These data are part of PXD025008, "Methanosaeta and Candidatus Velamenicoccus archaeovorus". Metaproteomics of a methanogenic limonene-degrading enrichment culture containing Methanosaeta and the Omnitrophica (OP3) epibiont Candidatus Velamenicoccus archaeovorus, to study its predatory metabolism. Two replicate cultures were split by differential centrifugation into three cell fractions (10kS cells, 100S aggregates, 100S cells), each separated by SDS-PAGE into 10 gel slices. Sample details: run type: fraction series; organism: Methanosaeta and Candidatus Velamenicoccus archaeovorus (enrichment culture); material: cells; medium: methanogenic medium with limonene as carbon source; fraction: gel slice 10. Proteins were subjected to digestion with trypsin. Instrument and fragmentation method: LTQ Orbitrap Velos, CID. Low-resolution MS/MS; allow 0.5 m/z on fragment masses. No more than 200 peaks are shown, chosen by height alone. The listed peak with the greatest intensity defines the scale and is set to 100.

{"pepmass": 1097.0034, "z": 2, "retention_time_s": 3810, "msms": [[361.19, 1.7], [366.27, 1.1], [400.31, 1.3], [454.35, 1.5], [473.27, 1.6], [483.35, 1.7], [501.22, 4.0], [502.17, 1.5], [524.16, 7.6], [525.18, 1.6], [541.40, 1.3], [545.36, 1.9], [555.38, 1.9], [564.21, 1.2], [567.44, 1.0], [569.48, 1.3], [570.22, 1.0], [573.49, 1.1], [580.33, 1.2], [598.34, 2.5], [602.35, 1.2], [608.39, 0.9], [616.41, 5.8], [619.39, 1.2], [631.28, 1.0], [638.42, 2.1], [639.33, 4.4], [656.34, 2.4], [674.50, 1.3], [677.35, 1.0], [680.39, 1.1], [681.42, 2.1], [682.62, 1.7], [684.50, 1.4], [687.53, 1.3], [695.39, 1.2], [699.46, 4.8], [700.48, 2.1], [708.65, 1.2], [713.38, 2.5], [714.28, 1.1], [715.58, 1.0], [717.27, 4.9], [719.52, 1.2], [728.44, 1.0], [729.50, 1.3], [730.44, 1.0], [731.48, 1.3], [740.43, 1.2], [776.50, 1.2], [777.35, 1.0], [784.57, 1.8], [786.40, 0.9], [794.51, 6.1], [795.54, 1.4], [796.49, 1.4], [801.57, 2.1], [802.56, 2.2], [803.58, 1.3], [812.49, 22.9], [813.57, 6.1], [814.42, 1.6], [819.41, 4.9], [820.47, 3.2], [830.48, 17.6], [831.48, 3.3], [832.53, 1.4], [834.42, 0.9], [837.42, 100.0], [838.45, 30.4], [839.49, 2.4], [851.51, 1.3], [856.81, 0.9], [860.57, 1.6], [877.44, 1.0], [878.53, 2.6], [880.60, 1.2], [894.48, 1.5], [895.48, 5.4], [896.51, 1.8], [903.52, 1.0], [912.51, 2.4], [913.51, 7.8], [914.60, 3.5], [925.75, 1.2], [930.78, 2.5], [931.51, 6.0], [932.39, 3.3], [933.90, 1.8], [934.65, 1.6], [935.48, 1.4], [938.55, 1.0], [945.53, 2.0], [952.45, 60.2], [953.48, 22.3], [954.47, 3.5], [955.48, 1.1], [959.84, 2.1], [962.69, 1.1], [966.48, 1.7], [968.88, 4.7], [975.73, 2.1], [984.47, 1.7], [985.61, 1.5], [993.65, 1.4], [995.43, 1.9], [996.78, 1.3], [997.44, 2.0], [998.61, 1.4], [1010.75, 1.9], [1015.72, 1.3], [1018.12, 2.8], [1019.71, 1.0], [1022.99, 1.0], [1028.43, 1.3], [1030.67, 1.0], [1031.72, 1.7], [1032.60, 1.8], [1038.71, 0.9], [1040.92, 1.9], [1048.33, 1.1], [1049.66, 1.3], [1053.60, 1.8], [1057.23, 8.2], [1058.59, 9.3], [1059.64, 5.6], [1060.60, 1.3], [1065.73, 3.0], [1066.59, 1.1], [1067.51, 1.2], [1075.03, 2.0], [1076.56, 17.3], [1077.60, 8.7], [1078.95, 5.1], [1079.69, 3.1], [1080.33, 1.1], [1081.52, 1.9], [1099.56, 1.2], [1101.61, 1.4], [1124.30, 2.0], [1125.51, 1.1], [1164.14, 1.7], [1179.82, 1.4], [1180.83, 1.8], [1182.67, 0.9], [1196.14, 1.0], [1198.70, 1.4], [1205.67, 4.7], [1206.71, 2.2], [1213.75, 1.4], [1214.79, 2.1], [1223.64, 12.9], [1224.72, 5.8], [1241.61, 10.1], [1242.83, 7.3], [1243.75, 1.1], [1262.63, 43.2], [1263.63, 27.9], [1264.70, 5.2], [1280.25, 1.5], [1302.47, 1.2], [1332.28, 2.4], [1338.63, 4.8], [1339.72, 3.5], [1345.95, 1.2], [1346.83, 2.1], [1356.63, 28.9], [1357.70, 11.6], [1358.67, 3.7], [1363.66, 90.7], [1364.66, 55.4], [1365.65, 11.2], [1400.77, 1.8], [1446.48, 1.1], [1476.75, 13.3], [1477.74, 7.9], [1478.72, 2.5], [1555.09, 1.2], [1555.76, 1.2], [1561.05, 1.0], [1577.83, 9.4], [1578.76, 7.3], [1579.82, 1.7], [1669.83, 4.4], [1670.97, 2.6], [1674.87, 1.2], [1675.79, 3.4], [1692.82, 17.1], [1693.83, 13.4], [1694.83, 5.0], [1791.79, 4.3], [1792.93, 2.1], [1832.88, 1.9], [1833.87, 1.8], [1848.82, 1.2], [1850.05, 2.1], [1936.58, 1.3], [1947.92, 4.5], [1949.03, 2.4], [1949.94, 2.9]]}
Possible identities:
1. TGVSGVDTITYFDPTDYDAR	99%
PTMs: none | Chemical formula: C96H141N23O36 | Calculated mass: 2191.9910 Da | Precursor mass error: +0.6 ppm | Share of listed intensity explained: 71% | Bond coverage: 12 of 19 | Measured neutral mass: 2191.992 Da | Order not fixed by the main ion series: T1-G2, V3-G5, Y11-F12, P14-T15, Y17-D18, A19-R20
Peaks accounted for: y5 = 639.33 | y7 = 837.42 | y8 = 952.45 | y10 = 1262.63 | y11 = 1363.66 | y12 = 1476.75 | y13 = 1577.83 | y14 = 1692.82 | y15 = 1791.79 | y18^2 = 1018.12 | b6 = 501.22 | b7 = 616.41 | b8 = 717.27 | b9 = 830.48 | b10 = 931.51 | b12 = 1241.61 | b13 = 1356.63 | b16 = 1669.83 | b18 = 1947.92 | y7-H2O = 819.41 | y14-NH3 = 1675.79 | b7-H2O = 598.34 | b8-H2O = 699.46 | b9-H2O = 812.49 | b10-H2O = 913.51 | b11-H2O = 1076.56 | b12-H2O = 1223.64 | b13-H2O = 1338.63 | a9 = 802.56 | b6 isotope = 502.17 | b8-H2O isotope = 700.48 | b9-H2O isotope = 813.57 | b9 isotope = 831.48 | y7 isotope = 838.45 | b10-H2O isotope = 914.60 | b10 isotope = 932.39 | y8 isotope = 953.48 | b11-H2O isotope = 1077.60 | b12-H2O isotope = 1224.72 | y10 isotope = 1263.63 | b13-H2O isotope = 1339.72 | b13 isotope = 1357.70 | y11 isotope = 1364.66 | y12 isotope = 1477.74 | y13 isotope = 1578.76 | b16 isotope = 1670.97 | y14 isotope = 1693.83 | y15 isotope = 1792.93 | b18 isotope = 1949.03